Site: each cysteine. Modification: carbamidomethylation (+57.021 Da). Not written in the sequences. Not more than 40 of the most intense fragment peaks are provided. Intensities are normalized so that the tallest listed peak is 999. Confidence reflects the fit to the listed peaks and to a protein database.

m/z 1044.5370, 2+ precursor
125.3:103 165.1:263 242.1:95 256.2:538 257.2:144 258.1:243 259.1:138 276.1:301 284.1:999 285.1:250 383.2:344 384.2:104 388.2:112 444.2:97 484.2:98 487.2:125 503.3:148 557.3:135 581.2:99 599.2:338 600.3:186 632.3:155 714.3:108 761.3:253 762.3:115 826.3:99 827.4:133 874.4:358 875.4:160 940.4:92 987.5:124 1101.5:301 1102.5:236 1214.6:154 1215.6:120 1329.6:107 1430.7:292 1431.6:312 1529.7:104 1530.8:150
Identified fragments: {"258.1": "b(2)-H2O or y(2)-NH3", "276.1": "b(2)", "388.2": "y(3)", "503.3": "y(4)", "632.3": "y(5)", "761.3": "y(6)", "762.3": "y(6) M+1", "874.4": "y(7) or b(7)", "987.5": "y(8) or b(8)", "1101.5": "y(9) or b(9)", "1214.6": "y(10) or b(10)", "1329.6": "y(11)", "1430.7": "y(12)", "1431.6": "y(12) M+1", "1529.7": "y(13)"}
Rank 1: FQPWVTDINILEEDIQK, 99%
Elemental formula: C96H146N22O30; Mass error: +0.9 ppm; From protein: Protein translocase subunit SecA (secA, Q10VW7); Neutral mass: 2087.059 Da

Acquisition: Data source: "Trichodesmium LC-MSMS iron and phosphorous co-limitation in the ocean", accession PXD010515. The sample derives from Trichodesmium erythraeum IMS101. Conditions of this sample: strain: IMS101. Protein cleavage by trypsin. For these measurements the instrument was Orbitrap Fusion. Fragments were measured at unit resolution, so match them within 0.5 m/z.